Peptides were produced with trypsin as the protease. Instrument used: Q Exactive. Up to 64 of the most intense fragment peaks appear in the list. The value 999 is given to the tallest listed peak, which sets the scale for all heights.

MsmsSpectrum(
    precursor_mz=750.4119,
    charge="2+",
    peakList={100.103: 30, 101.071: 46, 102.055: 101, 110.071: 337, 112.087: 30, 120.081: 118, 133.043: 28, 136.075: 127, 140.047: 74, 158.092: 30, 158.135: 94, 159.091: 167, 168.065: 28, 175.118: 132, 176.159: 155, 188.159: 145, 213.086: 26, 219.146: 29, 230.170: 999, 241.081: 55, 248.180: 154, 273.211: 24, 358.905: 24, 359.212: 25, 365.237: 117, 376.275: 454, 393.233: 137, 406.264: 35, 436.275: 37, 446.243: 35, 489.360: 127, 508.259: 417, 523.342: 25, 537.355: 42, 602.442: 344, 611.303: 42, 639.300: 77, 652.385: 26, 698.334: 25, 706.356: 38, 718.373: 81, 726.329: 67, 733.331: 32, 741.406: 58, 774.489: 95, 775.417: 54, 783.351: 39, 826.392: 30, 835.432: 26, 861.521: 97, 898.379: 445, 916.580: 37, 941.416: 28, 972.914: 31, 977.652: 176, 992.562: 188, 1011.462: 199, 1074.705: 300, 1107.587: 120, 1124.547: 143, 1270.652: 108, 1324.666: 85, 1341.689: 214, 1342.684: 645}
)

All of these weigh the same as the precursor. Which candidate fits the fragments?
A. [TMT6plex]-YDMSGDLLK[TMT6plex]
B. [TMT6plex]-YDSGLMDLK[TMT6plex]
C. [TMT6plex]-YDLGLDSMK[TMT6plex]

A fits best. b and y ions that find a matching peak: 15 for A, 8 for B and 6 for C.

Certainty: 0.99
Fragment matches: [(136.075, "imm(Y)"), (230.170, "cleaved tag"), (365.237, "a1"), (376.275, "y1"), (393.233, "b1"), (489.360, "y2"), (508.259, "b2"), (602.442, "y3"), (611.303, "a3"), (639.300, "b3"), (698.334, "a4"), (726.329, "b4"), (741.406, "p-H2O²⁺"), (774.489, "y5"), (783.351, "b5"), (861.521, "y6"), (898.379, "b6"), (992.562, "y7"), (1011.462, "b7"), (1107.587, "y8"), (1124.547, "b8")]